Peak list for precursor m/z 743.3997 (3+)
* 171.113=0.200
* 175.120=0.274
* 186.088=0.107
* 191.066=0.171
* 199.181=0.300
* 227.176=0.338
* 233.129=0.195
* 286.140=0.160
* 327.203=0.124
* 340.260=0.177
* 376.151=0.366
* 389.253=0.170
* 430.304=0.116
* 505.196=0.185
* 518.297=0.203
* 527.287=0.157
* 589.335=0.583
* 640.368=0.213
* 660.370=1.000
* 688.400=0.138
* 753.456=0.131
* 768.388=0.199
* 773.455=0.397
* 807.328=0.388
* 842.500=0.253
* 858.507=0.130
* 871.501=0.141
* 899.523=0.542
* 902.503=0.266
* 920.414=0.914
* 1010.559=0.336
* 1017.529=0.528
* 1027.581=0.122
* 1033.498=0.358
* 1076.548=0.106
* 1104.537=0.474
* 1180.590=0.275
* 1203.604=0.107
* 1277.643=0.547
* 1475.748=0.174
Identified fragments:
175.120,y_1
389.253,y_3
518.297,y_4
589.335,y_5
660.370,y_6
773.455,y_7
902.503,y_8
1017.529,y_9
1180.590,y_10
1277.643,y_11
1475.748,y_13
227.176,b_2
340.260,b_3
753.456,b_7
199.181,a_2
186.088,int NA
327.203,int IVN
376.151,int PYD
505.196,int PYDE
Leading candidate: LIIVNAEPTPYDELAAETIR [99%]
Monoisotopic mass: 2227.1736 Da
Cleavages seen: 13 of 19
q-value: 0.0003
From protein: protein acetyllysine N-acetyltransferase (cobB2, A0ABY3YWA5)
Species: Streptomyces rimosus
Measured neutral mass: 2227.177 Da
Residues the ladder does not order: V4-E7, P8-T9, T18-I19

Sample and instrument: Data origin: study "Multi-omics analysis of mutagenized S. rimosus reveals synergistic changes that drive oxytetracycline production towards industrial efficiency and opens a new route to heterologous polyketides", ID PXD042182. Origin (species): Streptomyces rimosus subsp. rimosus. Sample details: material: cells. The protease here was trypsin. Recorded on Q Exactive HF. Processing: isotope clusters collapsed and converted to charge 1; other peaks left as measured.